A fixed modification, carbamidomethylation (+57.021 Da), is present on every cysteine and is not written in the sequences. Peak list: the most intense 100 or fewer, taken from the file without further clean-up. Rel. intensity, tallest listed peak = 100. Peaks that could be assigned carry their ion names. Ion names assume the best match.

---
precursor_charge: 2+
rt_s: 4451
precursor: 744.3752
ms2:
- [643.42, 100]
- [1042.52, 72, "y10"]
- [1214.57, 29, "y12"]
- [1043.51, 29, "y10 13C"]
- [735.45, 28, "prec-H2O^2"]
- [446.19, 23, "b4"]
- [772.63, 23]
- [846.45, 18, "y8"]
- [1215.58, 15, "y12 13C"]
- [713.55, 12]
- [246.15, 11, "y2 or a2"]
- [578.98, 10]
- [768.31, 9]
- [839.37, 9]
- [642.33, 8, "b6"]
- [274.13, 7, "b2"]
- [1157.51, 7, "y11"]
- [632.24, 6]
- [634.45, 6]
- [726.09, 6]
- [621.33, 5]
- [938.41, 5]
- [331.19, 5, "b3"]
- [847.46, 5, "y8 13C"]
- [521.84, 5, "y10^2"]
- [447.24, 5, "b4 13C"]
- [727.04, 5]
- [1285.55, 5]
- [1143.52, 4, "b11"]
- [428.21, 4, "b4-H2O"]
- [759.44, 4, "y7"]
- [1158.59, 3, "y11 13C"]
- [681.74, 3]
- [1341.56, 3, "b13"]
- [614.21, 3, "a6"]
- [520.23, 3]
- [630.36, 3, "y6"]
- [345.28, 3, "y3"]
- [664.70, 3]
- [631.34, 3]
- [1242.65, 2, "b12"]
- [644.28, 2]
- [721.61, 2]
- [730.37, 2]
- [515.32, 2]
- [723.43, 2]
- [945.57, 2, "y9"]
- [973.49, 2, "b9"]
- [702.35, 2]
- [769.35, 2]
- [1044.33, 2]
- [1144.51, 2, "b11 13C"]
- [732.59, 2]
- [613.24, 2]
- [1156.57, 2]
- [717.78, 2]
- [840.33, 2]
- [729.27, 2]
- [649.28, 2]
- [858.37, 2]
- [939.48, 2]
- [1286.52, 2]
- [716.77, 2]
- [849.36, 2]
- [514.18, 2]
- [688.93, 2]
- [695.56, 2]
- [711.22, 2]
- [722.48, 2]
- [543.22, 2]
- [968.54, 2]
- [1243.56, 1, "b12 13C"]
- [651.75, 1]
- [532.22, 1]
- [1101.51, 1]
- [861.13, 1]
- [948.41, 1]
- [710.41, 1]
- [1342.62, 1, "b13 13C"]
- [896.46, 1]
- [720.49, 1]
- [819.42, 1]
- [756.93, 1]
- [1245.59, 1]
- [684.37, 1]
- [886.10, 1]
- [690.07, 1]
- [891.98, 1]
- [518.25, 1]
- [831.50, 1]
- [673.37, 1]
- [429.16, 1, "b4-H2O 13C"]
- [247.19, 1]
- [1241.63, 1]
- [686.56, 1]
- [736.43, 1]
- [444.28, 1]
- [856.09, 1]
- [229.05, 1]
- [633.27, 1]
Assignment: CIGDPVSEDAVVVK (confidence 0.99)
Calculated monoisotopic mass: 1486.7337 Da | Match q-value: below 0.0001 | Order not shown by the fragments: C1-I2, A10-V11

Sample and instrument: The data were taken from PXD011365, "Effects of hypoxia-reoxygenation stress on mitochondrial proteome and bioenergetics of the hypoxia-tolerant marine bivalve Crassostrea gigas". The specimen is from Magallana gigas. The digesting enzyme was trypsin. Fragmentation used: CID. Fragment tolerance: 0.5 m/z.